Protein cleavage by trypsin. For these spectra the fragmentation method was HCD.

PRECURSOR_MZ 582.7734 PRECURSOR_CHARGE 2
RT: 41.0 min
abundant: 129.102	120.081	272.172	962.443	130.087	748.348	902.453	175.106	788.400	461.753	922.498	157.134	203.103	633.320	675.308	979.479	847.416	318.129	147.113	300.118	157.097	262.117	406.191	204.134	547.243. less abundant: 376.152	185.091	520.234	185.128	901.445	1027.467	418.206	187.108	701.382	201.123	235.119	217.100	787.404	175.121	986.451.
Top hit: TTDVDLNSDGK 0.99
Modifications: none
Theoretical neutral mass: 1163.5306 Da
Cleavages seen: 8 of 10
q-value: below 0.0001
Precursor neutral mass: 1163.532 Da
Fragment ions:
- y1-H2O+, 129.102
- y1-NH3+, 130.087
- y1+, 147.113
- a2+, 175.106
- b2-H2O+, 185.091
- y2-NH3+, 187.108
- b2+, 203.103
- y2+, 204.134
- b3-H2O+, 300.118
- b3+, 318.129
- y4+, 406.191
- y5+, 520.234
- y6+, 633.320
- y7+, 748.348
- y8+, 847.416
- y9+, 962.443